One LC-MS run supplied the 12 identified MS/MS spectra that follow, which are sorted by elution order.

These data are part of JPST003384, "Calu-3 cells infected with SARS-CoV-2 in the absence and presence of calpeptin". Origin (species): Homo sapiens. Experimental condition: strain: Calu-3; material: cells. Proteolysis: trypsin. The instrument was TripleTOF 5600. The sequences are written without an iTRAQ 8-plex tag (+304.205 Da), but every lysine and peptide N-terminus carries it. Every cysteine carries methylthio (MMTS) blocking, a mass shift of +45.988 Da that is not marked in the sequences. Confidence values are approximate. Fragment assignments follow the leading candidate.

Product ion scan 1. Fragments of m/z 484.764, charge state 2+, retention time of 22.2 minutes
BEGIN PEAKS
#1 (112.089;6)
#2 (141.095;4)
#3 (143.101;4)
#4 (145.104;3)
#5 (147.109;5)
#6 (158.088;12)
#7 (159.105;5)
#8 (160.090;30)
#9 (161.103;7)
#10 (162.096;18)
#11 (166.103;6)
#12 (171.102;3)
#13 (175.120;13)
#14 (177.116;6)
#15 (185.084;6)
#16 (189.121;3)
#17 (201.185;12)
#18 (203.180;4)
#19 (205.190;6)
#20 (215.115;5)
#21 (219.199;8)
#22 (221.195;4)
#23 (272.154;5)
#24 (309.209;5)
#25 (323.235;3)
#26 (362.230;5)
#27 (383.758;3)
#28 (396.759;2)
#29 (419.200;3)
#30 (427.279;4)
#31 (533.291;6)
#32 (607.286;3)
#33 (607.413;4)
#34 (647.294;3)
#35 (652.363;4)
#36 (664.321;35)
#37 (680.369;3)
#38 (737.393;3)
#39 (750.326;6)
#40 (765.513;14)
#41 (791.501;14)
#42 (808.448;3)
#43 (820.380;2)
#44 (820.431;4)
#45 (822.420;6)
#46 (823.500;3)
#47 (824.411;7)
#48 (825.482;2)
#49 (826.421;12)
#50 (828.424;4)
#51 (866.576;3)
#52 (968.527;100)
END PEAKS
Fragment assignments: 175.120: y1; 607.286: y6; 362.230: b1; 533.291: b3; 680.369: b4; 737.393: b5; 215.115: y2-NH3; 419.200: y4-NH3
Ranked matches:
* GGNFGGR (0.90)
Explained intensity: 9%
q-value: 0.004

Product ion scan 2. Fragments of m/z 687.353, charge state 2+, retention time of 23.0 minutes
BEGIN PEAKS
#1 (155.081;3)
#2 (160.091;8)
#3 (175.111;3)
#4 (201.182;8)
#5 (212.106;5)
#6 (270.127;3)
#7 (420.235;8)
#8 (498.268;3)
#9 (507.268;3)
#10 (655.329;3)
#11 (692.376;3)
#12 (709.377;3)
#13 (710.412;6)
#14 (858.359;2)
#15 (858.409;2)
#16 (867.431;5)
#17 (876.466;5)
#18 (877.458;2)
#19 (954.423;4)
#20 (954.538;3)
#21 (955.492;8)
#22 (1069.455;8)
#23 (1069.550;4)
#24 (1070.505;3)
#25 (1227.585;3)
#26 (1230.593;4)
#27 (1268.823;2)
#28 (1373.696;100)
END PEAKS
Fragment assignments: 498.268: y4; 709.377: y7; 867.431: y9; 420.235: b1; 507.268: b2; 858.409: b7-H2O; 955.492: b8-H2O; 1373.696: precursor
Ranked matches:
* DSSAPGGPPER (0.90)
Explained intensity: 62%
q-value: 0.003

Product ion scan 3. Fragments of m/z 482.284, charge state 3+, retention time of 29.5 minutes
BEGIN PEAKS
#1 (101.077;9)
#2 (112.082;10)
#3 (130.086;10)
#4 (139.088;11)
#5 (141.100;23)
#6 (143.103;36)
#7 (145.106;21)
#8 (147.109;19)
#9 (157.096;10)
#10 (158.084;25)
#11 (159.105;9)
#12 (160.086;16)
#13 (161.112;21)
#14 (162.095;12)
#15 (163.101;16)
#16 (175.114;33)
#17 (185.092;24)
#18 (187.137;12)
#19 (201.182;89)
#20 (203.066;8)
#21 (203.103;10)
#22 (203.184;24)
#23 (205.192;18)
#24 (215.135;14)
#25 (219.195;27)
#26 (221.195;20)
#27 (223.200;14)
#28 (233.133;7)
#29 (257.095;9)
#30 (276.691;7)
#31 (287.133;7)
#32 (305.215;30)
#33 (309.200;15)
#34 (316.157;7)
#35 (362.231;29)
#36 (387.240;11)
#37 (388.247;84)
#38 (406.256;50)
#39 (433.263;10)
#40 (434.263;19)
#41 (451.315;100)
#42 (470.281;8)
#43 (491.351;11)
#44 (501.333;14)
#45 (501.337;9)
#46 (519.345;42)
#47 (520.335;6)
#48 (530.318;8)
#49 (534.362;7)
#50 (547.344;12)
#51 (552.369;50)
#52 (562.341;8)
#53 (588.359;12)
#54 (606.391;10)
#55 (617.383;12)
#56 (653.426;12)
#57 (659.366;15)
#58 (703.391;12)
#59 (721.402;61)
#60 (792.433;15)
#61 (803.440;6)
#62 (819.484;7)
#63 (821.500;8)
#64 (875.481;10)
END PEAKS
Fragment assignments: 451.315: y1; 552.369: y2; 276.691: y2^2; 653.426: y3; 406.256: b1; 519.345: b2; 721.402: b4; 792.433: b5; 534.362: y2-H2O; 501.333: b2-H2O; 588.359: b3-H2O; 703.391: b4-H2O; 875.481: b6-H2O; 491.351: a2; 305.215: cleaved tag
Ranked matches:
* TLSDATTK (0.99)
Explained intensity: 34%
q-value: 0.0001

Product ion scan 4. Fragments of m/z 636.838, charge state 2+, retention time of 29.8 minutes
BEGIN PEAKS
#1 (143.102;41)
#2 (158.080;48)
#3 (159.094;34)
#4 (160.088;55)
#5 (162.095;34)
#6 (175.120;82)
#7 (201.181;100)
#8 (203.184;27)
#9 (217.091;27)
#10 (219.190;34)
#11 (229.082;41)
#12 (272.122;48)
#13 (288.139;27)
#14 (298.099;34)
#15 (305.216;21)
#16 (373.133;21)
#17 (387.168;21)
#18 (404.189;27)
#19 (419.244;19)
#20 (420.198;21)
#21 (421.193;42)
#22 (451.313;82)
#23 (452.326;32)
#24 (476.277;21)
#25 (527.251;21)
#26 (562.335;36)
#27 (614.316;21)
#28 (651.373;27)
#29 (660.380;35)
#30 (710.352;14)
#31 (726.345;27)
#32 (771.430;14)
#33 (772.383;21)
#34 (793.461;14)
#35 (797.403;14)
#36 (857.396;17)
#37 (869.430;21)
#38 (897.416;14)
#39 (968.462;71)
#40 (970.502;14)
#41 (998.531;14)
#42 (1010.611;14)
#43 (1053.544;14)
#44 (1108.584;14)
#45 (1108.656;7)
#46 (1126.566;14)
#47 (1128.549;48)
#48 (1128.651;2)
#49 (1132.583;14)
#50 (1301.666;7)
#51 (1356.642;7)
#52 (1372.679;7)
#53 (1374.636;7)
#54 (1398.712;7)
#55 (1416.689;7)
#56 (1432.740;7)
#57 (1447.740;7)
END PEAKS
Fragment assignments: 175.120: y1; 797.403: y6; 476.277: b2; 970.502: b6; 305.216: cleaved tag
Ranked matches:
* GNSYMIQR (0.90)
Explained intensity: 10%
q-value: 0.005

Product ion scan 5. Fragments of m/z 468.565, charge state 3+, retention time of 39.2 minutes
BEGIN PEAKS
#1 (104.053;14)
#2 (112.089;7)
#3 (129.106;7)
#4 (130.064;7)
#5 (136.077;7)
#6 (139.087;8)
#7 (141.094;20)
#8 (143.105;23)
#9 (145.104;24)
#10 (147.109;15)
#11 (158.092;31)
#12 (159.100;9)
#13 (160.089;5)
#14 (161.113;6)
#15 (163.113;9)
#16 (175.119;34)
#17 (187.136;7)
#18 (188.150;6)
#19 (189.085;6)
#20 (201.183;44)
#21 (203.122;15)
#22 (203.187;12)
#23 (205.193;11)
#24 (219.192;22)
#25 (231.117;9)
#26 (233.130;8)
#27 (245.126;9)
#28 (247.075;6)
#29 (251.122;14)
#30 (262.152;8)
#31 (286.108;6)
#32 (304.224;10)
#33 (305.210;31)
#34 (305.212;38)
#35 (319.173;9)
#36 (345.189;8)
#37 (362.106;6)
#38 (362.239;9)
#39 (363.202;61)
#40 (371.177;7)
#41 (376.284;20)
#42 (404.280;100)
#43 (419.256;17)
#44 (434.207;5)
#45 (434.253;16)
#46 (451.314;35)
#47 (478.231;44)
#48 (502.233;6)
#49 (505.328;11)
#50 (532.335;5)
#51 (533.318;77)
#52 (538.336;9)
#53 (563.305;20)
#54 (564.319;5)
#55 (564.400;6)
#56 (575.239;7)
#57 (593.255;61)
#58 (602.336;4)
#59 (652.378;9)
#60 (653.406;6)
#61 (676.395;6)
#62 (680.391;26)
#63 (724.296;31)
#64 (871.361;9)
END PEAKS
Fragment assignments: 175.119: y1; 262.152: y2; 363.202: y3; 478.231: y4; 593.255: y5; 724.296: y6; 871.361: y7; 404.280: b1; 533.318: b2; 680.391: b3; 158.092: y1-NH3; 245.126: y2-NH3; 345.189: y3-H2O; 575.239: y5-H2O; 376.284: a1; 505.328: a2; 189.085: internal TS; 247.075: internal MD; 104.053: M immonium; 305.212: cleaved tag
Ranked matches:
* VEFMDDTSR (0.99)
Explained intensity: 54%
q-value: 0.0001

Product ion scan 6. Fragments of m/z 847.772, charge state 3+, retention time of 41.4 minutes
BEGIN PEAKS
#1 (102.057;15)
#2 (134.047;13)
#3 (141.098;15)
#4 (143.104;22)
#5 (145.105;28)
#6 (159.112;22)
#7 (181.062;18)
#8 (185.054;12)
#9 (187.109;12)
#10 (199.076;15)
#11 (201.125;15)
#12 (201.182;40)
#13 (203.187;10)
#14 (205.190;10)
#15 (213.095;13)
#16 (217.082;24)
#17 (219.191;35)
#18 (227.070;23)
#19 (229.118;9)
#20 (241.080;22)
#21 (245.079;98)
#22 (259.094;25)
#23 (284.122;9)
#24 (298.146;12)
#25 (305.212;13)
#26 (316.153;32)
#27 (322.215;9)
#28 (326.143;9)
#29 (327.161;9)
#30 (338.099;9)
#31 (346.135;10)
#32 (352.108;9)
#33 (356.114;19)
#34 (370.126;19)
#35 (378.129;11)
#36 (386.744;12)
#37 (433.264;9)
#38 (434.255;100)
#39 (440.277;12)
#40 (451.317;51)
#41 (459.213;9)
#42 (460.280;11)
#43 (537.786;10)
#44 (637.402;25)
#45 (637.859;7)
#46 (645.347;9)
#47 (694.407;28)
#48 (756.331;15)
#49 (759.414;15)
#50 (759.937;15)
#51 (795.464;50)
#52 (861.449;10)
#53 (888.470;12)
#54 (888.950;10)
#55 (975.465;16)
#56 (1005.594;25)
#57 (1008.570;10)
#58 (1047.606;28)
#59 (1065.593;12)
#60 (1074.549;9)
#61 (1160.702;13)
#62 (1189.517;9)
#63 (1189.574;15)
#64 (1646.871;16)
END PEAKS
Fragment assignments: 451.317: y1; 637.402: y2; 694.407: y3; 795.464: y4; 1008.570: y7; 1065.593: y8; 434.255: b1; 645.347: b3; 975.465: b6; 1074.549: b7; 1189.574: b8; 1047.606: y8-H2O; 305.212: cleaved tag
Ranked matches:
* EPNSENVDISSGGGVTGWK (0.99)
Explained intensity: 30%
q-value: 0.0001

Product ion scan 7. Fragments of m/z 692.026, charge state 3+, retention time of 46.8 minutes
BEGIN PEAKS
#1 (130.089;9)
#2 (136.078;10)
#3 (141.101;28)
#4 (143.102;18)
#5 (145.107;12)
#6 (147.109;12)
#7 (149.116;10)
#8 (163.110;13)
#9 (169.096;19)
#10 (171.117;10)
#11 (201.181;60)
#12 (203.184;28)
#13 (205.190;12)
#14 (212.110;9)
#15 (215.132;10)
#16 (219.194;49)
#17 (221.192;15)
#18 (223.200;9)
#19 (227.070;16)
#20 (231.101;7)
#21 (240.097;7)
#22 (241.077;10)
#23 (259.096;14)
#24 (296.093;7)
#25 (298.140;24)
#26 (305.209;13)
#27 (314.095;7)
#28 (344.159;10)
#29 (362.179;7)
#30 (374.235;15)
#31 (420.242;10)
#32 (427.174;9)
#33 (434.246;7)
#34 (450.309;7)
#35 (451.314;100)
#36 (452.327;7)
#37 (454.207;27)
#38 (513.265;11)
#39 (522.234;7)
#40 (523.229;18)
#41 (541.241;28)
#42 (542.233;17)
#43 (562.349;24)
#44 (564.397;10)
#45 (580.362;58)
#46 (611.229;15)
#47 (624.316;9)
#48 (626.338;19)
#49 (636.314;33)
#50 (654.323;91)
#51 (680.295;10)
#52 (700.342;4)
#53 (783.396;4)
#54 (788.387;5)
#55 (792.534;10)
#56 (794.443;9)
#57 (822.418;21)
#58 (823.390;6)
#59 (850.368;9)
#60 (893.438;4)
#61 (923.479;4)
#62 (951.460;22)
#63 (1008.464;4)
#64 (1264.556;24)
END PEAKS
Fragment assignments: 451.314: y1; 580.362: y2; 454.207: b1; 541.241: b2; 654.323: b3; 822.418: b5; 951.460: b6; 562.349: y2-H2O; 523.229: b2-H2O; 636.314: b3-H2O; 1264.556: b9-H2O; 626.338: a3; 141.101: internal PA-CO; 169.096: internal PA; 298.140: internal PAE
Ranked matches:
* CSLPAEEDSVLEK (0.99)
Explained intensity: 48%
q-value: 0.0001

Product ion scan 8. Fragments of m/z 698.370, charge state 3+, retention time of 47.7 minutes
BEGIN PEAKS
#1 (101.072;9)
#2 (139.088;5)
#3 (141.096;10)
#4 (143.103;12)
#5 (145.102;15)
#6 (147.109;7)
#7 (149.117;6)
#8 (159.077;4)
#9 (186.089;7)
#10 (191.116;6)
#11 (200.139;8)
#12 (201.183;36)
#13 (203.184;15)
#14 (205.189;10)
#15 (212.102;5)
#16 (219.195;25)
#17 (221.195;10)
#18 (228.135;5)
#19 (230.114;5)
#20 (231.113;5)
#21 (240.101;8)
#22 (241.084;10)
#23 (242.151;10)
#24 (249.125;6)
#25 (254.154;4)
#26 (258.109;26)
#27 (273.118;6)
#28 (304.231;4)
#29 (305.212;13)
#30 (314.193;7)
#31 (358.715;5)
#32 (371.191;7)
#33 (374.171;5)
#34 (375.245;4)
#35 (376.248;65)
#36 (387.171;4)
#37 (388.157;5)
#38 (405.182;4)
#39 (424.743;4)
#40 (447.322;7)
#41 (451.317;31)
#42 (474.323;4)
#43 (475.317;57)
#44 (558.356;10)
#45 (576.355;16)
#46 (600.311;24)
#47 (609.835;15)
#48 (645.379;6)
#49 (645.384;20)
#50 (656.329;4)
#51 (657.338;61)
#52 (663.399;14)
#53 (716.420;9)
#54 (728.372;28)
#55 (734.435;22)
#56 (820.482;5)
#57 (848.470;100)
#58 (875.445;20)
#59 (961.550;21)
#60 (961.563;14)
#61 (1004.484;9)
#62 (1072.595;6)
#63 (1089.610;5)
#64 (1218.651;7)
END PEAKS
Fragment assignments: 451.317: y1; 600.311: y2; 657.338: y3; 728.372: y4; 875.445: y5; 1004.484: y6; 376.248: b1; 475.317: b2; 576.355: b3; 663.399: b4; 734.435: b5; 848.470: b6; 961.563: b7; 1089.610: b8; 1218.651: b9; 558.356: b3-H2O; 645.384: b4-H2O; 716.420: b5-H2O; 1072.595: b8-NH3; 447.322: a2; 820.482: a6; 159.077: internal SA; 200.139: internal NI-CO; 228.135: internal NI; 230.114: internal QE-CO; 242.151: internal IQ; 258.109: internal QE; 273.118: internal SAN; 371.191: internal IQE; 305.212: cleaved tag
Ranked matches:
* AVTSANIQEFAGCK (0.99)
Explained intensity: 67%
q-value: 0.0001

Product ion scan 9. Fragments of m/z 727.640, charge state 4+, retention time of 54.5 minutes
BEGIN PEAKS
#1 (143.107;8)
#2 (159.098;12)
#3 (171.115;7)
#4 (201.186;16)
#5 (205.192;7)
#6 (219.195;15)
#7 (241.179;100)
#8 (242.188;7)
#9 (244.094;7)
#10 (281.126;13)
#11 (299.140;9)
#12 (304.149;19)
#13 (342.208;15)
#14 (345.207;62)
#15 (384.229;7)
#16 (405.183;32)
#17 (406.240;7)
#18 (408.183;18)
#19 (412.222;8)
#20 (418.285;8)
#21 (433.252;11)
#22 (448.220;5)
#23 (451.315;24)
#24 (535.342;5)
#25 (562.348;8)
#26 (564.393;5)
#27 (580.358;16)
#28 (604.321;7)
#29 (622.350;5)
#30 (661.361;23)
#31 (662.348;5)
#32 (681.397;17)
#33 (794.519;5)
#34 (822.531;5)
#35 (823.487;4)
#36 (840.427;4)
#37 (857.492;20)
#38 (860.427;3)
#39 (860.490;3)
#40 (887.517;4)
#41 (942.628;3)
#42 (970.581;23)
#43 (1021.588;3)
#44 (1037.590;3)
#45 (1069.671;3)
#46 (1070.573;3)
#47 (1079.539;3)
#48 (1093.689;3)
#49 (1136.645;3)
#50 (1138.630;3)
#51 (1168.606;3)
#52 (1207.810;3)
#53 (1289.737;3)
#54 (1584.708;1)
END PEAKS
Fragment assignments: 451.315: y1; 580.358: y2; 681.397: y3; 1037.590: y6; 1136.645: y7; 661.361: b4; 857.492: b6; 970.581: b7; 562.348: y2-H2O; 412.222: internal PSNI
Ranked matches:
* QGNGPVLVCAPSNIAVDQLTEK (0.90)
Explained intensity: 24%
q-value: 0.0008

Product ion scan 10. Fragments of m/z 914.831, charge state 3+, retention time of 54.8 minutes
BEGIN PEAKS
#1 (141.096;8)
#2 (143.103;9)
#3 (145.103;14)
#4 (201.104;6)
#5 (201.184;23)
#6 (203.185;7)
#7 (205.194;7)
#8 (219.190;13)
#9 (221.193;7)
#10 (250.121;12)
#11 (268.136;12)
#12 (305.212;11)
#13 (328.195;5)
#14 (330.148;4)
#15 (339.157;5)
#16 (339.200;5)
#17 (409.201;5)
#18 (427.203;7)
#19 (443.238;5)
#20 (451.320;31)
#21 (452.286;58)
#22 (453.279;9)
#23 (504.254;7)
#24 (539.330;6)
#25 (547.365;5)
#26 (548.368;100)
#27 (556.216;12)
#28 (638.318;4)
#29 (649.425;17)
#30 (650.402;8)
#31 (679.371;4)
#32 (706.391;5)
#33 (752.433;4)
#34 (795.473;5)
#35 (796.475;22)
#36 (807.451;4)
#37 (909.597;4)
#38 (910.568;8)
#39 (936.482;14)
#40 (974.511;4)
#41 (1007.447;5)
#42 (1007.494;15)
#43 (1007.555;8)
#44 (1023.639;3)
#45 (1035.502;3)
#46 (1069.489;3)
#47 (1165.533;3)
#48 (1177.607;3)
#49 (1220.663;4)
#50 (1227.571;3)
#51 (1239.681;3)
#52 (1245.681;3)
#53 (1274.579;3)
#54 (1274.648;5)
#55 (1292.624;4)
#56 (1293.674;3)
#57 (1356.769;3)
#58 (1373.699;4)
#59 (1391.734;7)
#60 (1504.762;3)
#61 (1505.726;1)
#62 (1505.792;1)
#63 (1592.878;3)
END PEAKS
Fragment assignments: 451.320: y1; 548.368: y2; 649.425: y3; 796.475: y4; 452.286: b1; 1007.494: b6; 1292.624: b9; 1504.762: b11; 1373.699: b10-H2O; 305.212: cleaved tag
Ranked matches:
* FPEEEAPSTVLSQNLFTPK (0.90)
Explained intensity: 46%
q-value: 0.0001

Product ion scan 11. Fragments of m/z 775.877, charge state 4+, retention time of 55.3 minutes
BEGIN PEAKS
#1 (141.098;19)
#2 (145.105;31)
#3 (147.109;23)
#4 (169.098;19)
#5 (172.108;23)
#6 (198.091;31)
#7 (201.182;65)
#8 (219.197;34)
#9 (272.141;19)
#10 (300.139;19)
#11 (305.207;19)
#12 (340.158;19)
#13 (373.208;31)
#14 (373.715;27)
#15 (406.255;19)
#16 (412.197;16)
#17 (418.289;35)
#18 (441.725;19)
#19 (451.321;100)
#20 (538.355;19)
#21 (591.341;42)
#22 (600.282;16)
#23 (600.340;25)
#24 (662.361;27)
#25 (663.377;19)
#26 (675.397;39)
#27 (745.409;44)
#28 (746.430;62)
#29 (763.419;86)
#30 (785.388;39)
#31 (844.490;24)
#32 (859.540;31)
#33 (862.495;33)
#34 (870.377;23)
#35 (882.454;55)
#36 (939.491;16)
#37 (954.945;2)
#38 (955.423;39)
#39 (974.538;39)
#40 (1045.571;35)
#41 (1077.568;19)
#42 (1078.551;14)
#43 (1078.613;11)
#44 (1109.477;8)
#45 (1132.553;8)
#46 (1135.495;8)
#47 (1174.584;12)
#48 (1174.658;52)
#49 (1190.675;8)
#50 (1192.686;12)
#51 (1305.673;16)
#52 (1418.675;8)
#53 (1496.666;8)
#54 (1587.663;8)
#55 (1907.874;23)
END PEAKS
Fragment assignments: 451.321: y1; 785.388: y5; 882.454: y6; 441.725: y6^2; 418.289: b1; 675.397: b3; 746.430: b4; 974.538: b6; 1045.571: b7; 1305.673: b9; 954.945: y18-H2O^2; 955.423: y18-NH3^2
Ranked matches:
* LQEALDAEMLEDEAGGGGAGPGGACK (0.90)
Explained intensity: 32%
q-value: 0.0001

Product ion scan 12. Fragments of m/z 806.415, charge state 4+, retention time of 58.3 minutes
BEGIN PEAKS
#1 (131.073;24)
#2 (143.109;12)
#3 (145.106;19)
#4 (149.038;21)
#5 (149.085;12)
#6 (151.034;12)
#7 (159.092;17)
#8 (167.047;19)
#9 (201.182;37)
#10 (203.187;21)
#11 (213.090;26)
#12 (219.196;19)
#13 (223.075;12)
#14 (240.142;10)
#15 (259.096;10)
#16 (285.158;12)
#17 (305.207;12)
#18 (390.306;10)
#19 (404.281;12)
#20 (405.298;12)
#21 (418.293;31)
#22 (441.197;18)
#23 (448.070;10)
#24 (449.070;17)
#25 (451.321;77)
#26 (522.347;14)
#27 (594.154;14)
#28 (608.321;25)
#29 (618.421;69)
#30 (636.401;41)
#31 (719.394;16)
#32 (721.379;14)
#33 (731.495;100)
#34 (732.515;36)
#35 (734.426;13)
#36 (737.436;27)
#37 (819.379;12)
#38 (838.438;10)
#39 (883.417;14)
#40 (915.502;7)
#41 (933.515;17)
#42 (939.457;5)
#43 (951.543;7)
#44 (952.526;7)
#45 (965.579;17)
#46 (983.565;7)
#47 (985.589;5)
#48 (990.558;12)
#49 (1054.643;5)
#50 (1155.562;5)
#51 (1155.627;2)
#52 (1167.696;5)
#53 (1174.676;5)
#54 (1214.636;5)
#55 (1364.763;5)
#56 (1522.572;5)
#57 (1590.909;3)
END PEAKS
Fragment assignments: 451.321: y1; 522.347: y2; 734.426: y4; 883.417: y5; 418.293: b1; 719.394: b4; 933.515: b6; 990.558: b7; 915.502: b6-H2O; 390.306: a1; 441.197: internal EVPD
Ranked matches:
* LEGDLTGPSVGVEVPDVELECPDAK (0.90)
Explained intensity: 23%
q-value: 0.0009